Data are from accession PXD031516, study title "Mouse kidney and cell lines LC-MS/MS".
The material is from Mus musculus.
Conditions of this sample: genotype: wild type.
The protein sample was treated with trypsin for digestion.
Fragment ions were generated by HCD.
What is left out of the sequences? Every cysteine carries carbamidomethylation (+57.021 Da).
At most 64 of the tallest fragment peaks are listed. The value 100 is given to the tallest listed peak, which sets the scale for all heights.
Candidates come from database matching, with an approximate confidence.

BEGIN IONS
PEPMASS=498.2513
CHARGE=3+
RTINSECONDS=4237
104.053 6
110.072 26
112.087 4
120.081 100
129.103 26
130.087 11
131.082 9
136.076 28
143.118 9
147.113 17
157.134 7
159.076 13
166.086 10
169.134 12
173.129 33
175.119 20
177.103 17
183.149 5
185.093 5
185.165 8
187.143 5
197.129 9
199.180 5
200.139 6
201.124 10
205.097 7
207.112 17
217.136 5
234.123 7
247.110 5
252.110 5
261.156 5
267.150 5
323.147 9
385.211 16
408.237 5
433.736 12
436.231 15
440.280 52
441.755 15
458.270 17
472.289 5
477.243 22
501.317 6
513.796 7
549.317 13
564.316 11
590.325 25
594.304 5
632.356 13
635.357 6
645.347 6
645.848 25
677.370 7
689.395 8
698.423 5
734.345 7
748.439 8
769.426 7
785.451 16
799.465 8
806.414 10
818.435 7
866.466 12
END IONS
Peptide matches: {"TGFFSSPHMVQVR": "99%"}
Theoretical neutral mass: 1491.7293 Da
Precursor error: +1.9 ppm
Matched intensity: 29%
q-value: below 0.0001
Species: Mus musculus
Stretches of unproven order: T1-G2, F4-S6, V10-V12
What each peak is: 120.081 is immonium F | 110.072 is immonium H | 175.119 is y1 | 385.211 is y6(2+) | 632.356 is y5 | 159.076 is b2 | 433.736 is y7(2+) | 866.466 is y7 | 131.082 is a2 | 501.317 is y4 | 104.053 is immonium M | 594.304 is y10(2+) | 112.087 is immonium R-17